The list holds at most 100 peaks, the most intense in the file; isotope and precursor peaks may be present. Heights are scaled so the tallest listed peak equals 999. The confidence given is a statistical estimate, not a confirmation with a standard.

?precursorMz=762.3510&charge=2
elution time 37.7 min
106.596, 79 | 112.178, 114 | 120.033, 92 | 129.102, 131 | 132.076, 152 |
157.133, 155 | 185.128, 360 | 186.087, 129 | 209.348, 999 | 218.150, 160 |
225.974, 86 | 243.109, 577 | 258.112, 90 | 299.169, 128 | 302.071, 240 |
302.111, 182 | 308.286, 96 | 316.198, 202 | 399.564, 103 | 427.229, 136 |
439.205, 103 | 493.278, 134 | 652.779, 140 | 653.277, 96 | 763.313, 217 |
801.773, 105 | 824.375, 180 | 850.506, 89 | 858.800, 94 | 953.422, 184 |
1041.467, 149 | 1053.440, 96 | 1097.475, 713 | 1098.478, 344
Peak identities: 1097.48 = y10, 185.13 = b2, 1098.48 = y10 isotope, 953.42 = y8, 824.38 = y7, 218.15 = y2, 157.13 = a2, 427.23 = b4, 493.28 = y4, 129.10 = y1-18, 299.17 = b3
Hits:
1) LANQGSETDDFQAK: 99%
Modifications: none; Elemental formula: C63H98N18O26; Monoisotopic mass: 1522.6900 Da; Share of listed intensity explained: 38%; Bonds covered: 7 of 13; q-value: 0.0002; Neutral mass: 1522.687 Da; Stretches of unproven order: L1-A2, G5-S6, T8-D10, F11-Q12, A13-K14

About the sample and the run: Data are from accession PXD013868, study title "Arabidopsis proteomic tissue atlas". The sample under study is from Arabidopsis thaliana. Conditions of this sample: strain: Columbia-0; genotype: wild type. The proteins underwent trypsin digestion. Mass spectrometer: Q Exactive HF. Fragmentation method: HCD.